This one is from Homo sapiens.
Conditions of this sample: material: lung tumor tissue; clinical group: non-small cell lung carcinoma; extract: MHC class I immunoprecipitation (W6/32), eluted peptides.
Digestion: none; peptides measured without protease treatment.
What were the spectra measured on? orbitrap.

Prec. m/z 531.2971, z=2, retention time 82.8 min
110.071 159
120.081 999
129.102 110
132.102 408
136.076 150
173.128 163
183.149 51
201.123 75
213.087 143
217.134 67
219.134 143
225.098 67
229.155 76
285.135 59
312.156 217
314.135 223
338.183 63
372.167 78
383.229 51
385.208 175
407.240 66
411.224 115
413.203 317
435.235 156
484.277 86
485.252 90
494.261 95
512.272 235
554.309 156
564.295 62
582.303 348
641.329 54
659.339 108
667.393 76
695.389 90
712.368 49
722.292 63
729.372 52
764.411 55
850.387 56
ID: TPDVVFASIL
How sure: 0.95
Close rivals: none found
PTMs: none; Calculated monoisotopic mass: 1060.5805 Da; Precursor error: -0.8 ppm; Bond coverage: 5 of 9; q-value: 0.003; Protein match: Adenylate kinase 2, mitochondrial (AK2, P54819); Observed mass: 1060.580 Da
Ion assignments:
- immonium F, 120.081
- y1, 132.102
- SI-CO internal, 173.128
- SI internal, 201.123
- PD internal, 213.087
- PDV internal, 312.156
- b3, 314.135
- a4, 385.208
- PDVV internal, 411.224
- b4, 413.203
- a5, 484.277
- b5-H2O, 494.261
- b5, 512.272
- b6-H2O, 641.329
- b6, 659.339
- b7-H2O, 712.368